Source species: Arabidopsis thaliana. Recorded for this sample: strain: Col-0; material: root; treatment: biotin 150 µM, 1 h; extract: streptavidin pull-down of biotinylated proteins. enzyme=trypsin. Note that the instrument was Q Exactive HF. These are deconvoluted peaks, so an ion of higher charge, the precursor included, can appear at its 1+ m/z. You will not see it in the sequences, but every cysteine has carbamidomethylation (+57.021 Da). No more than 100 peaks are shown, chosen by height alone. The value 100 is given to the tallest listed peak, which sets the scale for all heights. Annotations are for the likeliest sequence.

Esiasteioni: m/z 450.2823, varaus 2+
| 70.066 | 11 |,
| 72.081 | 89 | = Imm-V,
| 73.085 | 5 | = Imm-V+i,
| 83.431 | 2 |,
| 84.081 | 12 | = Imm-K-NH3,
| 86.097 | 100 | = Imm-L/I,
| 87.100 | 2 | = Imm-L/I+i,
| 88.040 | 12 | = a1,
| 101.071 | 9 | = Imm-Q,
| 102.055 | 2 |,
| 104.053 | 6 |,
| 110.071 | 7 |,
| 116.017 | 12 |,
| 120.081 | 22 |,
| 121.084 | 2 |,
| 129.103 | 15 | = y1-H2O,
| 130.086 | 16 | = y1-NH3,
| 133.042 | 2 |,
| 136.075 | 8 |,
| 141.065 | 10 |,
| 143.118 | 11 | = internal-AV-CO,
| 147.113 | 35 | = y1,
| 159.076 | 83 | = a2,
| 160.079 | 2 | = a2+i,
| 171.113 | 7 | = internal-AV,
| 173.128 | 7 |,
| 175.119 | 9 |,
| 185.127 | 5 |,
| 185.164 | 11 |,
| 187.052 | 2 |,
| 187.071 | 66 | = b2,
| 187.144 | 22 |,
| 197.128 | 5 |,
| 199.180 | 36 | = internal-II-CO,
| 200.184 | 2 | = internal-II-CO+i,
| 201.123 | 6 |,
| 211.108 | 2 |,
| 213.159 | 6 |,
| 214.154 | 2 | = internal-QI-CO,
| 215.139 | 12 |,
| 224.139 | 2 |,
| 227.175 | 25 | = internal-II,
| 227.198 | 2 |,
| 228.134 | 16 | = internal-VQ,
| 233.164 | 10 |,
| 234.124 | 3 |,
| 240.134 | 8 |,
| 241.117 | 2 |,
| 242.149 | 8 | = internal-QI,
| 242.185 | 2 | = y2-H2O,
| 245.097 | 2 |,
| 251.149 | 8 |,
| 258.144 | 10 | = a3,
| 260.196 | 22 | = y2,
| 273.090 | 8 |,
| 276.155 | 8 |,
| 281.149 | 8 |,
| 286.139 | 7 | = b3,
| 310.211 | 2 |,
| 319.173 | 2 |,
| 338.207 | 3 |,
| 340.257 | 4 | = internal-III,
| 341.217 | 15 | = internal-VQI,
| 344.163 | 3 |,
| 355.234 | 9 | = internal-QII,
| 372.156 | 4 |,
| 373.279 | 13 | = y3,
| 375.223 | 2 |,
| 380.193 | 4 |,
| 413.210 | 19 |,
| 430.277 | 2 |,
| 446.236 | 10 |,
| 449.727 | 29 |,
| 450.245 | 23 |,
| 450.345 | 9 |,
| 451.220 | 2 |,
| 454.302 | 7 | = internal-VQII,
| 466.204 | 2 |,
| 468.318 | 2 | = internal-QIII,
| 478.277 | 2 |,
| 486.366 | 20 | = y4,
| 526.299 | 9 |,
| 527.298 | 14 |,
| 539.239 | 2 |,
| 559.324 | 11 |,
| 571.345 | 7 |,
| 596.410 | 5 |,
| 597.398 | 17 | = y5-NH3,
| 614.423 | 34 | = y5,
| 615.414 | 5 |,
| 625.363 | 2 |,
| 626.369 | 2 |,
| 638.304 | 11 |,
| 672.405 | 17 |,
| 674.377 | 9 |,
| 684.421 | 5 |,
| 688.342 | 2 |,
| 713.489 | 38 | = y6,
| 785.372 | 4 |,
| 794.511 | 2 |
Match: DAVQIIIK
Posterior probability: 0.99
Modified residues: none
Elemental formula: C41H74N10O12
Calculated monoisotopic mass: 898.5488 Da
Precursor error: +1.4 ppm
Cleavages seen: 6 of 7
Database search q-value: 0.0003
Measured neutral mass: 898.550 Da
Order not fixed by the main ion series: D1-A2